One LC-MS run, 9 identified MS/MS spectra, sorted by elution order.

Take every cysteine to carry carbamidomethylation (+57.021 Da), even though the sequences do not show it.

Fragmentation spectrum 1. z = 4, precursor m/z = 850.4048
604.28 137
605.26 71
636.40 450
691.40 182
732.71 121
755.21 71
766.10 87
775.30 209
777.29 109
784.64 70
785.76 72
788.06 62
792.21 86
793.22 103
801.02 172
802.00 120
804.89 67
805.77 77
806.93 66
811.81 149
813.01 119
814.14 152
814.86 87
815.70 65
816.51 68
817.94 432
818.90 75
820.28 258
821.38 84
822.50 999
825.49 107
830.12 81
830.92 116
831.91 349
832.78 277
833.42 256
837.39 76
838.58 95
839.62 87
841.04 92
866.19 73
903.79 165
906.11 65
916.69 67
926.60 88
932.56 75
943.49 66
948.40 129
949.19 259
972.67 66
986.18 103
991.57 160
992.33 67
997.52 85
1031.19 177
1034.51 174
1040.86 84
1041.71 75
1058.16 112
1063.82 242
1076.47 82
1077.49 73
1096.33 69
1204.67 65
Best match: LPAQQQQMQQQHQQQLHNQQQESPSTSGR
Certainty: confident
Could also be: none in contention
Modifications: none
Molecular formula: C137H220N50O50S
Bond coverage: 9 of 28
Residues whose order the peaks leave open: L1-Q13, Q14-L16, P24-R29
Annotated peaks: 817.94 -> b20^3; 820.28 -> y8; 691.40 -> y7; 604.28 -> y6; 948.40 -> y9; 821.38 -> y8 isotope; 1040.86 -> b17^2; 1076.47 -> y10; 605.26 -> y6 isotope; 972.67 -> b16^2; 1204.67 -> y11; 788.06 -> b13^2

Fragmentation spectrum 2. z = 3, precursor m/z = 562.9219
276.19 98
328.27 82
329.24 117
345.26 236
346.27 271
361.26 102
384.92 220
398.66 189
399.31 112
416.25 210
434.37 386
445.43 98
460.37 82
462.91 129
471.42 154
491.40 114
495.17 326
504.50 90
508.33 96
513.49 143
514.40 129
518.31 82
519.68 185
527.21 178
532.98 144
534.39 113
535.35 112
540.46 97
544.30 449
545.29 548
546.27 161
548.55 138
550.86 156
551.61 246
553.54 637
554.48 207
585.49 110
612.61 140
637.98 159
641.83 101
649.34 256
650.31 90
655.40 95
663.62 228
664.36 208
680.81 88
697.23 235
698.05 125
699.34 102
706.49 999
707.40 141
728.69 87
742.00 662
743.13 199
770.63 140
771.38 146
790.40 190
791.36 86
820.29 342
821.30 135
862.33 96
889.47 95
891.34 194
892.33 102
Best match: GFAHVHFANDDDVDK
Certainty: confident
Could also be: none in contention
Modifications: none
Molecular formula: C74H103N21O25
Bond coverage: 9 of 14
Residues whose order the peaks leave open: V5-H6, V13-K15
Annotated peaks: 706.49 -> y12^2 or y6; 742.00 -> y13^2; 544.30 -> y14^3; 434.37 -> b8^2; 820.29 -> y7; 495.17 -> y13^3; 649.34 -> b6; 891.34 -> y8; 519.68 -> y9^2; 637.98 -> y11^2; 821.30 -> y7 isotope; 491.40 -> b9^2; 361.26 -> y3; 892.33 -> y8 isotope; 276.19 -> b3; 650.31 -> b6 isotope

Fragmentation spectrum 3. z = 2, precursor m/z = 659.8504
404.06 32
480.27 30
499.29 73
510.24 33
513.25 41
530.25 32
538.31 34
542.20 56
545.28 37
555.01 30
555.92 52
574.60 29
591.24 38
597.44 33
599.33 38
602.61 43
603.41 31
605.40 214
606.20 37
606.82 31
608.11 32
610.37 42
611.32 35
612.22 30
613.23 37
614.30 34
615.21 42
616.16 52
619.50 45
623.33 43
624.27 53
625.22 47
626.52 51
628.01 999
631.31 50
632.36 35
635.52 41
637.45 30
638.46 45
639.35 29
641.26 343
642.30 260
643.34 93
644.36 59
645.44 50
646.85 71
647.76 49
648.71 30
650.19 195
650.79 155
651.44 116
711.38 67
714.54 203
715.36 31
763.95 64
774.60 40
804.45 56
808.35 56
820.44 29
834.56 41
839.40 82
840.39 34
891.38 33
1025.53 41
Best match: IRNDIVQWM(ox)K
Certainty: fairly confident
Could also be: none in contention
Modifications: oxidation on M9
Molecular formula: C58H95N17O16S
Bond coverage: 4 of 9
Residues whose order the peaks leave open: I1-D4, I5-V6, M9-K10
Annotated peaks: 650.79 -> p-H2O^2; 839.40 -> b7; 499.29 -> b4; 711.38 -> b6; 1025.53 -> b8; 591.24 -> y4-NH3; 840.39 -> b7 isotope; 608.11 -> y4; 480.27 -> y3; 820.44 -> y6

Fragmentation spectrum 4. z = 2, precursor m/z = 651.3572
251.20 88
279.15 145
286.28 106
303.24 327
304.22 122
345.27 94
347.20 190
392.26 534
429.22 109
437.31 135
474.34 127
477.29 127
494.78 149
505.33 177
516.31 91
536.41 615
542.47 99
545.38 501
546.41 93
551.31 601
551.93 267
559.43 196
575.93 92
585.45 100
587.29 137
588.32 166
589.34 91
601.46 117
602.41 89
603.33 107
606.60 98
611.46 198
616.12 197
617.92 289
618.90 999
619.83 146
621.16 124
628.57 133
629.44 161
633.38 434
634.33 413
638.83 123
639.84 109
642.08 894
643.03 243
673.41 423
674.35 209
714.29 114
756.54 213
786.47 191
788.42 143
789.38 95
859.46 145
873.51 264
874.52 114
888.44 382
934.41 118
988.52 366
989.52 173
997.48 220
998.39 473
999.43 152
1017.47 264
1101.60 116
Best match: AEIDSLKAEVAR
Certainty: confident
Could also be: none in contention
Modifications: none
Molecular formula: C55H96N16O20
Bond coverage: 8 of 11
Residues whose order the peaks leave open: A1-E2, V10-R12
Annotated peaks: 642.08 -> p-H2O^2; 551.31 -> y10^2; 545.38 -> y5; 673.41 -> y6; 988.52 -> y9; 873.51 -> y8; 674.35 -> y6 isotope; 786.47 -> y7; 989.52 -> y9 isotope; 629.44 -> b6; 494.78 -> y9^2; 437.31 -> y8^2; 474.34 -> y4; 1101.60 -> y10; 874.52 -> y8 isotope; 429.22 -> b4; 345.27 -> y3; 546.41 -> y5 isotope; 516.31 -> b5

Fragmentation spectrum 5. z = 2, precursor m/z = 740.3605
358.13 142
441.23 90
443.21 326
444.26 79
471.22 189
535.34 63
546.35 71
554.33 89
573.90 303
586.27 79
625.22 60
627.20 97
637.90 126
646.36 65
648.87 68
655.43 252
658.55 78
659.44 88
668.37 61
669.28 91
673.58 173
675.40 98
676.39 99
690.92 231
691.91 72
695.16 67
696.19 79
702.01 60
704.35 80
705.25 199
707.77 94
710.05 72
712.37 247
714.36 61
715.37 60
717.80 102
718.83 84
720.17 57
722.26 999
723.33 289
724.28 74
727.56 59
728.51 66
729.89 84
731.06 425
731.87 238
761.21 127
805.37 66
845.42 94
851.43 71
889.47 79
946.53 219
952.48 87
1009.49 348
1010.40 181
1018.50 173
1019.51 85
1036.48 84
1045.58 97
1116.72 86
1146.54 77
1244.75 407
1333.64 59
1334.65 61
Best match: VAYHGFEELSAEK
Certainty: confident
Could also be: none in contention
Modifications: none
Molecular formula: C67H98N16O22
Bond coverage: 8 of 12
Residues whose order the peaks leave open: E8-E12
Annotated peaks: 731.06 -> p-H2O^2; 1009.49 -> y9; 443.21 -> a4; 573.90 -> y10^2; 655.43 -> y11^2; 690.92 -> y12^2; 471.22 -> b4; 1010.40 -> y9 isotope; 1018.50 -> a9; 676.39 -> y6; 675.40 -> b6; 659.44 -> y6-NH3; 952.48 -> y8; 1146.54 -> y10; 805.37 -> y7; 1334.65 -> b12 isotope; 1333.64 -> b12

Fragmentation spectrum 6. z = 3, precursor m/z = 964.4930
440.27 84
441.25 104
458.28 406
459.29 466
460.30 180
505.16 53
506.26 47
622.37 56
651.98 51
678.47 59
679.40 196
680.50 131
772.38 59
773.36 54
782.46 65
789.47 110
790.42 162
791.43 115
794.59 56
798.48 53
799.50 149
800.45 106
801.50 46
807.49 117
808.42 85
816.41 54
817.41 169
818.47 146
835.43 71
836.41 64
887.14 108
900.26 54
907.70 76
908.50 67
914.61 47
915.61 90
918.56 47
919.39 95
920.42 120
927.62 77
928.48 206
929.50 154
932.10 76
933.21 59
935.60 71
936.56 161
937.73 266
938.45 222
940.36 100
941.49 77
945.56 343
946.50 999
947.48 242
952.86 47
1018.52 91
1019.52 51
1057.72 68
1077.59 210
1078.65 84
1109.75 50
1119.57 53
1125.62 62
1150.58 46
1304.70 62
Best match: RLTADQALAHPWVQGQTPTTVDEAASK
Certainty: fairly confident
Could also be: none in contention
Modifications: none
Molecular formula: C125H199N37O42
Bond coverage: 7 of 26
Residues whose order the peaks leave open: R1-A4, D5-A9, P11-Q14, G15-Q16, P18-D22, E23-K27
Annotated peaks: 937.73 -> b17^2; 1077.59 -> b10; 928.48 -> b17-H2O^2; 817.41 -> y23^3; 887.14 -> b16^2; 940.36 -> b9; 1018.52 -> y10; 1078.65 -> b10 isotope; 941.49 -> b9 isotope; 1304.70 -> y13; 794.59 -> b14^2; 1119.57 -> y11; 505.16 -> y5; 1019.52 -> y10 isotope

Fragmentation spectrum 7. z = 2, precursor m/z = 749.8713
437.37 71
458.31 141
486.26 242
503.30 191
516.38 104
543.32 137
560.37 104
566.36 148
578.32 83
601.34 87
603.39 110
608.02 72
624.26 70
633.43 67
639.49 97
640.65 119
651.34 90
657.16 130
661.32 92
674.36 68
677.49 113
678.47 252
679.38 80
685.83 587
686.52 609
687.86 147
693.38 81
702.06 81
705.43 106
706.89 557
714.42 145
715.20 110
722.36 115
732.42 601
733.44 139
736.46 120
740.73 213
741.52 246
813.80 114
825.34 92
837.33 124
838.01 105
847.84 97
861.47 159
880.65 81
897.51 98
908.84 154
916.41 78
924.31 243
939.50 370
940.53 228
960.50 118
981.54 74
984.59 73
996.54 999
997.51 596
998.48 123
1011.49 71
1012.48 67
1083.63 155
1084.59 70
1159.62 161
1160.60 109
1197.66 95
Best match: AGPNYGPYIEYVR
Certainty: confident
Could also be: none in contention
Modifications: none
Molecular formula: C70H99N17O20
Bond coverage: 8 of 12
Residues whose order the peaks leave open: P3-N4, P7-Y8, Y11-R13
Annotated peaks: 996.54 -> y8; 997.51 -> y8 isotope; 685.83 -> y11^2; 939.50 -> y7; 486.26 -> b5-NH3; 940.53 -> y7 isotope; 503.30 -> b5; 1159.62 -> y9; 566.36 -> y4; 714.42 -> y12^2; 543.32 -> b6-NH3; 1160.60 -> y9 isotope; 560.37 -> b6; 679.38 -> y5; 916.41 -> b9-NH3; 437.37 -> y3

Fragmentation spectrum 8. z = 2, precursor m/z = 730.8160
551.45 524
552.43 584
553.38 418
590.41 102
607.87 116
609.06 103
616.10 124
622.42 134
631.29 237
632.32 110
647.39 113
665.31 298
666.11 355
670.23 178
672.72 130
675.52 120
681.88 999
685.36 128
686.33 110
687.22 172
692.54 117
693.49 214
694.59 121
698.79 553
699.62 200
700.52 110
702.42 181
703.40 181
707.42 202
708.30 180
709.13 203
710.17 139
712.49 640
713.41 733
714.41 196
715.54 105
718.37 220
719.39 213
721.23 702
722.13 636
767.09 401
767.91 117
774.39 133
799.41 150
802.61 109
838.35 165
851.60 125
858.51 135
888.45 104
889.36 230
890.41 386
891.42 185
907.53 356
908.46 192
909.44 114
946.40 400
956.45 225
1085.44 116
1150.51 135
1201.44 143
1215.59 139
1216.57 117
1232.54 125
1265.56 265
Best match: MPFETDYSDDLK
Certainty: fairly confident
Could also be: none in contention
Modifications: none
Molecular formula: C64H93N13O24S
Bond coverage: 6 of 11
Residues whose order the peaks leave open: T5-D6, Y7-D10, L11-K12
Annotated peaks: 721.23 -> b6; 665.31 -> y11^2; 956.45 -> y8; 838.35 -> y7-NH3; 1201.44 -> b10; 1232.54 -> y10; 1085.44 -> y9

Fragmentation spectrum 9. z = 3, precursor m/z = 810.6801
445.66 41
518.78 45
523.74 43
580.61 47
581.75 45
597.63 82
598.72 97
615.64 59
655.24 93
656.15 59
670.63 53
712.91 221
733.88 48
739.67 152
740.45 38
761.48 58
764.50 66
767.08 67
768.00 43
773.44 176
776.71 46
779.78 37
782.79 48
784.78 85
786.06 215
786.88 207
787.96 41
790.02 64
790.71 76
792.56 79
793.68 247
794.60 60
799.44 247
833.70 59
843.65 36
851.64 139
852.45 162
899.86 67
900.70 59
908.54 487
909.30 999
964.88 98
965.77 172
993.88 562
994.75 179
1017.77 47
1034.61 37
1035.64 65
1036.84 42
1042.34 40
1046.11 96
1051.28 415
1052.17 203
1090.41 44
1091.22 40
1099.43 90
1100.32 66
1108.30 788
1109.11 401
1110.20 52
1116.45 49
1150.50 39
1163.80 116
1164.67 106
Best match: NTNDGINMFDGTDAMYFHGGPR
Certainty: confident
Could also be: none in contention
Modifications: none
Molecular formula: C103H148N30O35S2
Bond coverage: 11 of 21
Residues whose order the peaks leave open: N1-T2, N3-D4, F9-D10, G11-T12, Y16-R22
Annotated peaks: 1108.30 -> y20^2; 993.88 -> y18^2; 908.54 -> y16^2; 1051.28 -> y19^2 or b19^2; 799.44 -> b15^2; 786.06 -> y14^2; 851.64 -> y15^2; 964.88 -> y17^2; 655.24 -> y12^2; 1035.64 -> y9; 733.88 -> b14^2; 1036.84 -> y9 isotope; 1150.50 -> y10

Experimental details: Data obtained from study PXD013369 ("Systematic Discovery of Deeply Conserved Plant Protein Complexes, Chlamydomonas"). Sample organism: Chlamydomonas reinhardtii. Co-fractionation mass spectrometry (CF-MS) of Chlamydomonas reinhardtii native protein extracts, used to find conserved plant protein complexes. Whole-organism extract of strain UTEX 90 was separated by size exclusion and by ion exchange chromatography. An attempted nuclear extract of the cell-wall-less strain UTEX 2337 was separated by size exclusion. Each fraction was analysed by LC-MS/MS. Recorded for this sample: run type: fraction series; material: whole cells; fraction: 50. enzyme=trypsin. Peptides were fragmented with CID. The fragment scans are low resolution (about ±0.5 m/z).